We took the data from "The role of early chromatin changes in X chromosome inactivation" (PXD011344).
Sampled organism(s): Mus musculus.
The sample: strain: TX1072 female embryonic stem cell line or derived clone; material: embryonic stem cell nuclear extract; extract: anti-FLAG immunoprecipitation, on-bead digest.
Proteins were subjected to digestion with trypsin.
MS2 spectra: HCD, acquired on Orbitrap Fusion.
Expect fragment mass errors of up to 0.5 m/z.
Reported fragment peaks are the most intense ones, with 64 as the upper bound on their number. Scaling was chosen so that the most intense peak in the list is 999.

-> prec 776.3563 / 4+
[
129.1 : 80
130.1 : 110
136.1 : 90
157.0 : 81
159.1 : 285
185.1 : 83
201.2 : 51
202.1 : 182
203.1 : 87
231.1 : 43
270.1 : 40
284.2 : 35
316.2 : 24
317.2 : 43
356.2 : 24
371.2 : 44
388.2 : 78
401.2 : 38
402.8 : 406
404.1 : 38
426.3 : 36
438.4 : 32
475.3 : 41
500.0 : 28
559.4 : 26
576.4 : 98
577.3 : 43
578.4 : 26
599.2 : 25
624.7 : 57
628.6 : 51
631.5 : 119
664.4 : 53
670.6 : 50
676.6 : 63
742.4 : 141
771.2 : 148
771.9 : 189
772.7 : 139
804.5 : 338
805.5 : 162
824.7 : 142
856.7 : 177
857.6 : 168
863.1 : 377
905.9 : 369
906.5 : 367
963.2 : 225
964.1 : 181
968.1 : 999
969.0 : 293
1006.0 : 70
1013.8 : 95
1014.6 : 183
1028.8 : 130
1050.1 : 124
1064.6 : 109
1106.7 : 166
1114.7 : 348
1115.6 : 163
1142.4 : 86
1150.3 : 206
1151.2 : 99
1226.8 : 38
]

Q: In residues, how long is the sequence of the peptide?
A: Length: 27 residues.

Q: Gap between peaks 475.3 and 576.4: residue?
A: The gap equals 101.1 and corresponds to threonine (T), which has a residue mass of 101.0.

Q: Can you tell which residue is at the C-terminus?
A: That is lysine (K).

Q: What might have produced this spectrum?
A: SNWEDDEQDRQRVPGNWDAPMTSAGLK (99%)

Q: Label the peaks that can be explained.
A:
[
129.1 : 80 [y1-H2O]
130.1 : 110 [y1-NH3]
136.1 : 90 [unknown]
157.0 : 81 [unknown]
159.1 : 285 [Imm-W]
185.1 : 83 [b2-NH3]
201.2 : 51 [unknown]
202.1 : 182 [b2]
203.1 : 87 [unknown]
231.1 : 43 [unknown]
270.1 : 40 [unknown]
284.2 : 35 [unknown]
316.2 : 24 [unknown]
317.2 : 43 [y3]
356.2 : 24 [unknown]
371.2 : 44 [unknown]
388.2 : 78 [unknown]
401.2 : 38 [unknown]
402.8 : 406 [y8²⁺]
404.1 : 38 [unknown]
426.3 : 36 [unknown]
438.4 : 32 [y9²⁺]
475.3 : 41 [y5]
500.0 : 28 [unknown]
559.4 : 26 [y6-NH3]
576.4 : 98 [y6]
577.3 : 43 [y6+i]
578.4 : 26 [unknown]
599.2 : 25 [unknown]
624.7 : 57 [unknown]
628.6 : 51 [unknown]
631.5 : 119 [unknown]
664.4 : 53 [unknown]
670.6 : 50 [unknown]
676.6 : 63 [unknown]
742.4 : 141 [unknown]
771.2 : 148 [unknown]
771.9 : 189 [unknown]
772.7 : 139 [unknown]
804.5 : 338 [y8]
805.5 : 162 [y8+i]
824.7 : 142 [y22³⁺]
856.7 : 177 [unknown]
857.6 : 168 [unknown]
863.1 : 377 [y23³⁺]
905.9 : 369 [y24³⁺ or b23³⁺]
906.5 : 367 [unknown]
963.2 : 225 [unknown]
964.1 : 181 [unknown]
968.1 : 999 [y25³⁺]
969.0 : 293 [unknown]
1006.0 : 70 [y26³⁺]
1013.8 : 95 [unknown]
1014.6 : 183 [unknown]
1028.8 : 130 [unknown]
1050.1 : 124 [y19²⁺]
1064.6 : 109 [unknown]
1106.7 : 166 [unknown]
1114.7 : 348 [unknown]
1115.6 : 163 [unknown]
1142.4 : 86 [unknown]
1150.3 : 206 [b19²⁺]
1151.2 : 99 [unknown]
1226.8 : 38 [unknown]
]

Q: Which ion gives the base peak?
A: For m/z 968.1, the assignment is y25³⁺: the last 25 residues (WEDDEQDRQRVPGNWDAPMTSAGLK), charge 3+.

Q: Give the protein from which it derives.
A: DnaJ homolog subfamily B member 6 (Dnajb6, O54946), residues 315 to 341.

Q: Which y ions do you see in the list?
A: y3, y5, y6, y8, y9, y19, y22, y23, y25 and y26.

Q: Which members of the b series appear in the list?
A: b2 and b19.